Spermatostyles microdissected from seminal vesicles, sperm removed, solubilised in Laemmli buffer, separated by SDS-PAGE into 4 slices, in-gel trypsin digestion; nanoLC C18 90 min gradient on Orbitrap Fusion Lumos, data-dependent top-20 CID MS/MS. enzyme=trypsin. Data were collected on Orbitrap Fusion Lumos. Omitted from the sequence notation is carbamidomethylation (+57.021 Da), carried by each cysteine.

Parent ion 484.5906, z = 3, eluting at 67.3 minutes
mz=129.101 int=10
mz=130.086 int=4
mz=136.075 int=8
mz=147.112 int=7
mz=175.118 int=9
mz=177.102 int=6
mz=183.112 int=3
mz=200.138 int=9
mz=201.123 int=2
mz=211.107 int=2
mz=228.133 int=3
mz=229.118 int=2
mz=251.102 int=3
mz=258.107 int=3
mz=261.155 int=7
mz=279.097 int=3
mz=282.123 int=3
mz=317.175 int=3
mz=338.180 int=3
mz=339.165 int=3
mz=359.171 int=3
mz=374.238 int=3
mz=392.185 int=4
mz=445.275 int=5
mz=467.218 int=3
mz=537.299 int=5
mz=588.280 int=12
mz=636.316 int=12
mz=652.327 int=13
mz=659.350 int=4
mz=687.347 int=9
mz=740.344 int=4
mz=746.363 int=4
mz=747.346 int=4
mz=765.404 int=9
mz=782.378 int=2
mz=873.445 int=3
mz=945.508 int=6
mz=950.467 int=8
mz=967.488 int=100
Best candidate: KVEACVIDYLNK [99%]
Modified residues: only the fixed ones | Molecular formula: C64H106N16O20S | Monoisotopic mass: 1450.7490 Da | Precursor mass error: +0.7 ppm | Cleavages seen: 7 of 11 | Protein: Peptidase M20 dimerisation domain-containing protein (g.19009, A0A1B6G8F7) | Protein positions: 212-223 | Observed mass: 1450.750 Da | Order not shown by the fragments: K1-C5
Assigned peaks: 129.101 [y1-H2O], 130.086 [y1-NH3], 136.075 [immonium Y], 147.112 [y1], 261.155 [y2], 374.238 [y3], 537.299 [y4], 588.280 [b5], 652.327 [y5], 659.350 [a6], 687.347 [b6], 765.404 [y6]